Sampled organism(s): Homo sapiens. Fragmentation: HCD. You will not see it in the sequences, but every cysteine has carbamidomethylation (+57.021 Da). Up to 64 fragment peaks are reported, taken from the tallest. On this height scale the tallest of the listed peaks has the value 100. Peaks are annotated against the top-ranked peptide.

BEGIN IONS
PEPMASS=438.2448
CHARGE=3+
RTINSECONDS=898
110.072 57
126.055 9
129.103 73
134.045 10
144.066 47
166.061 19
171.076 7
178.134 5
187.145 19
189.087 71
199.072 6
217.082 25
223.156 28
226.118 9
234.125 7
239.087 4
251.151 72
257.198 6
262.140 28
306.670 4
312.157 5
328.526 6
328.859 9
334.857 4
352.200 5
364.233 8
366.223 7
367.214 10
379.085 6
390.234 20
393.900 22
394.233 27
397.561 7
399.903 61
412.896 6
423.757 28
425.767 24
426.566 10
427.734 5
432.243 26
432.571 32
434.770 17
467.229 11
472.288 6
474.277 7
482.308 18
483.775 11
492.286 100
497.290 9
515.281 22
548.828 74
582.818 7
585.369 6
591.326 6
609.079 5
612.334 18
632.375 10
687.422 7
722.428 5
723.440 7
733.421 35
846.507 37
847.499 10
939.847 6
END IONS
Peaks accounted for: 110.072 -> Imm-H | 134.045 -> y_1 | 189.087 -> a_2 | 199.072 -> b_2-H2O | 217.082 -> b_2 | 223.156 -> int(LH-CO) | 251.151 -> int(LH) | 257.198 -> int(KK) | 262.140 -> y_2 | 312.157 -> b_3-H2O | 328.526 -> y_8 3+ | 352.200 -> int(TLH) | 364.233 -> int(LHL) | 366.223 -> y_9 3+ | 367.214 -> y_6 2+ | 390.234 -> y_3 | 399.903 -> y_10 3+ | 423.757 -> y_7 2+ | 432.243 -> prec-H2O 3+ | 432.571 -> prec-NH3 3+ | 467.229 -> b_4 | 472.288 -> int(TNKK) | 483.775 -> y_8-NH3 2+ | 492.286 -> y_8 2+ | 548.828 -> y_9 2+ | 632.375 -> y_5 | 733.421 -> y_6 | 846.507 -> y_7
Putative peptide: DTLHLTNKKKD
Est. probability: 99%
Not ruled out: n/a
Modified residues: none
Theoretical neutral mass: 1311.7147 Da
Mass error: -1.6 ppm
Matched intensity: 63%
Bonds covered: 9 of 10
Precursor neutral mass: 1311.713 Da
Order not shown by the fragments: N7-K8